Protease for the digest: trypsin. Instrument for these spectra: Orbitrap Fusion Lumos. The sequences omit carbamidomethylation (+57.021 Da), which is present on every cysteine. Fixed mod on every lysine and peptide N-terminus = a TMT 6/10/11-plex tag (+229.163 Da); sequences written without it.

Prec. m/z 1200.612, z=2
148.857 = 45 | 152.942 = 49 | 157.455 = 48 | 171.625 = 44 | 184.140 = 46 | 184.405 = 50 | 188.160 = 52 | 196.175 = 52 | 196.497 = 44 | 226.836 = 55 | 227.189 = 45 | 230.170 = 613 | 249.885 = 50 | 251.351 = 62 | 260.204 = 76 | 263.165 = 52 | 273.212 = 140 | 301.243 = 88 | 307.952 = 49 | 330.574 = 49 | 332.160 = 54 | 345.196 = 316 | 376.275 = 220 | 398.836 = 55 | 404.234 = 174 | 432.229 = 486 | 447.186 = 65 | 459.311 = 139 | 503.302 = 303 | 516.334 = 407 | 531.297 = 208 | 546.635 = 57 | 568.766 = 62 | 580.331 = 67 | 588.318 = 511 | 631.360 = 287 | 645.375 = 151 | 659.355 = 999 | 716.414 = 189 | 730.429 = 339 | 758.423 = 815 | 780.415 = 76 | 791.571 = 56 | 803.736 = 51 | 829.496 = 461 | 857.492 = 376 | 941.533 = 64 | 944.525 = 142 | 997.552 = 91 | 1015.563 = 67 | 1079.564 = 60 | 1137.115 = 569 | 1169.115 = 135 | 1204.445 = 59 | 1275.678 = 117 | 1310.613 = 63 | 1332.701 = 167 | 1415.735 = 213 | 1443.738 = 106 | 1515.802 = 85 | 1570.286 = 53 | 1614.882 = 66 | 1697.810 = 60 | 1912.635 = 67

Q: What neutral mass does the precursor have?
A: 2399.209 Da, found by subtracting 1.00728 from the m/z and multiplying the difference by 2.

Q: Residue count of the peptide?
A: 19 amino acid residues.

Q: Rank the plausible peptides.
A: DSVGAVVM(+15.99)GPYADLAEGM(+15.99)K, probability 0.99

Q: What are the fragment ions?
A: {"cleaved tag": 230.17, "int PYA": 332.16, "b1": 345.20, "y1": 376.28, "a2": 404.23, "b2": 432.23, "int PYAD": 447.19, "y2-CH4SO": 459.31, "a3": 503.30, "y3-CH4SO": 516.33, "b3": 531.30, "y3": 580.33, "b4": 588.32, "a5": 631.36, "y4-CH4SO": 645.38, "b5": 659.36, "y5-CH4SO": 716.41, "a6": 730.43, "b6": 758.42, "y5": 780.42, "a7": 829.50, "b7": 857.49, "y7-CH4SO": 944.53, "b9-CH4SO": 997.55, "y8-CH4SO": 1015.56, "y8": 1079.56, "y10-CH4SO": 1275.68, "y11-CH4SO": 1332.70, "b13-CH4SO": 1443.74}

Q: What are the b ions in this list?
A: b1, b2, b3, b4, b5, b6 and b7.

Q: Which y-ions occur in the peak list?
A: y1, y3, y5 and y8.

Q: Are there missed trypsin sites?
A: The peptide contains none.

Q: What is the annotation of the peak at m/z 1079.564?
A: mz=1079.564; ion=y8; description=the last 8 residues (ADLAEGMK), charge 1+